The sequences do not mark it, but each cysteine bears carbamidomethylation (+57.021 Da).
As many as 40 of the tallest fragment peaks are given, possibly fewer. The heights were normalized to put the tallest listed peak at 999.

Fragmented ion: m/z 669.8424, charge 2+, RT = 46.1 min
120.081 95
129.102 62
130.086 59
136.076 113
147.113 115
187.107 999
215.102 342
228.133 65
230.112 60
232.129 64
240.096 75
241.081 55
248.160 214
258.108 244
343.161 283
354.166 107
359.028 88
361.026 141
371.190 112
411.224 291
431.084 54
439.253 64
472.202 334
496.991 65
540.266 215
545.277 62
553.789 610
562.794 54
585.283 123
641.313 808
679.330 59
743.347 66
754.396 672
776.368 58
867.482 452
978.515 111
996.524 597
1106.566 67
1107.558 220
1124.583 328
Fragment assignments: 147.113 (y1), 248.160 (y2), 411.224 (y3), 540.266 (y4), 641.313 (y5), 754.396 (y6), 867.482 (y7), 996.524 (y8), 1124.583 (y9), 562.794 (y9++), 215.102 (b2), 343.161 (b3), 472.202 (b4), 585.283 (b5), 129.102 (y1-H2O), 130.086 (y1-NH3), 978.515 (y8-H2O), 1106.566 (y9-H2O), 1107.558 (y9-NH3), 553.789 (y9-H2O++), 187.107 (a2), 228.133 (int. VQ), 230.112 (int. QE-CO), 240.096 (int. QE-H2O), 258.108 (int. QE), 371.190 (int. QEL), 136.076 (imm. Y)
ID: DVQELLTQ[Deamidated]YTK
Chance of being right: 0.99
Close rivals: none in contention
Chemical formula: C59H95N13O22 | Monoisotopic mass: 1337.6715 Da | Bonds covered: 9 of 10 | Neutral mass: 1337.670 Da | Stretches of unproven order: D1-V2

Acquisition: Organism of origin: Homo sapiens. Proteins were digested with trypsin. Note that fragmentation was by HCD.